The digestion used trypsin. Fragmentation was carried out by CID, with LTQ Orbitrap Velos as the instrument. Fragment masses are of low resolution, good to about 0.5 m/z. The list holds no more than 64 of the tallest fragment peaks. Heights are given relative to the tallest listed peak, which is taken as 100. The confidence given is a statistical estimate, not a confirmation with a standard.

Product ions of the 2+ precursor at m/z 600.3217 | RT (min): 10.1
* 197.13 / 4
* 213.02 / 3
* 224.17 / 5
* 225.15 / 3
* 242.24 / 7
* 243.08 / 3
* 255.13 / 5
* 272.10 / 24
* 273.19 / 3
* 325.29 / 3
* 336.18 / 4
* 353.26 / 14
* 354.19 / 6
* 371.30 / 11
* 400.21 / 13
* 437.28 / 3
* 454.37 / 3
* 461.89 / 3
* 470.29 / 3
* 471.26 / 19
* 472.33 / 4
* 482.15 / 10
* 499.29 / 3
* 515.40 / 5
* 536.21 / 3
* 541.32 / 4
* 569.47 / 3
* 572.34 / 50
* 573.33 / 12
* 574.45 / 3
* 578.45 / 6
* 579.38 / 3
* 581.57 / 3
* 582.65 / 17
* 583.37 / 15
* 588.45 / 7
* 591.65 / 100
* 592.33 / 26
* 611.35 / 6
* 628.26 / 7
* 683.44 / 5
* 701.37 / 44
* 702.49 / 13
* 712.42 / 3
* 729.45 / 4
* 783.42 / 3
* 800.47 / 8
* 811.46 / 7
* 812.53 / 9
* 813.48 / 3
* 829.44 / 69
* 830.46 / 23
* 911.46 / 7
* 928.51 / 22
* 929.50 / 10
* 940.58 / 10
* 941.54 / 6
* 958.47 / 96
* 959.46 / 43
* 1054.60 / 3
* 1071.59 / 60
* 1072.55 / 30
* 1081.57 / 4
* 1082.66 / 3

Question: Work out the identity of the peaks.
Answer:
272.10  y2
400.21  y3
471.26  y4
572.34  y5
701.37  y6
829.44  y7
958.47  y8
1071.59  y9
242.24  b2
371.30  b3
499.29  b4
628.26  b5
729.45  b6
800.47  b7
928.51  b8
255.13  y2-17
683.44  y6-18
811.46  y7-18
1054.60  y9-17
224.17  b2-18
353.26  b3-18
482.15  b4-17
611.35  b5-17
712.42  b6-17
783.42  b7-17
911.46  b8-17
591.65  parent-18(2+)
472.33  y4+i
573.33  y5+i
702.49  y6+i
830.46  y7+i
929.50  b8+i
959.46  y8+i
1072.55  y9+i

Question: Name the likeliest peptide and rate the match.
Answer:
* KLEQETAQPR (confidence 99%)

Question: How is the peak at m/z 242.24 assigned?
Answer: m/z 242.24 corresponds to b2, i.e. the first 2 residues (KL), charge 1+.